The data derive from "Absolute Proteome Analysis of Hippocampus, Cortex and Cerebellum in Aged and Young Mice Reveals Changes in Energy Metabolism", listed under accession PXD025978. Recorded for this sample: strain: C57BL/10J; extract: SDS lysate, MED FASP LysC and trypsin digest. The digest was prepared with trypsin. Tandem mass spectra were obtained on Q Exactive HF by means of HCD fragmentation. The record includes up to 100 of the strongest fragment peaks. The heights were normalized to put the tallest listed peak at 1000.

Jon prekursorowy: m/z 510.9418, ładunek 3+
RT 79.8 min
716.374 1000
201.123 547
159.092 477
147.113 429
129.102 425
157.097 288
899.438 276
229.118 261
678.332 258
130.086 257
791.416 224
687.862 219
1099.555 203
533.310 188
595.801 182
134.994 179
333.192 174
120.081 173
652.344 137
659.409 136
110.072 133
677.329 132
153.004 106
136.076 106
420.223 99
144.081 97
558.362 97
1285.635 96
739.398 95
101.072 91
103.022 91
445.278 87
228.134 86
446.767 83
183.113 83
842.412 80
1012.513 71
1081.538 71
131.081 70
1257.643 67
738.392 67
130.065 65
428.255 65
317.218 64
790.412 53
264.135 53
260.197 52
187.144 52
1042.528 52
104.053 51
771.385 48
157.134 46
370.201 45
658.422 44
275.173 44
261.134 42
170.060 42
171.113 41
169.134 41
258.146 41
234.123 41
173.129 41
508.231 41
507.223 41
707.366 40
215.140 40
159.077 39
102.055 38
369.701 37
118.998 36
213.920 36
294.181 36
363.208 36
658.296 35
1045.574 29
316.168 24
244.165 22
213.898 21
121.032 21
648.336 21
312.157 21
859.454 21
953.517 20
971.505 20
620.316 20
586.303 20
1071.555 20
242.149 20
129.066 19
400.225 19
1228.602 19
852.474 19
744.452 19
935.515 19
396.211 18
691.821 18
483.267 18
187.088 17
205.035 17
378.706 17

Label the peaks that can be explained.
m/z 716.37: y12^2
m/z 201.12: int(LS)
m/z 159.09: imm W
m/z 147.11: y1
m/z 129.10: a2
m/z 157.10: b2
m/z 229.12: int(DL)
m/z 130.09: y1-NH3
m/z 687.86: y11^2
m/z 533.31: y4
m/z 595.80: y9^2
m/z 333.19: y2
m/z 652.34: y10^2
m/z 420.22: y3
m/z 101.07: int(GA-CO)
m/z 228.13: b3
m/z 183.11: int(LS-H2O)
m/z 173.13: int(LS-CO)
m/z 707.37: y12-H2O^2
m/z 102.06: imm E
m/z 316.17: y2-NH3
m/z 648.34: y5
m/z 242.15: int(GAL)
m/z 129.07: int(GA)

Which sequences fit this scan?
VGALWREADLSWK (firm, 99%)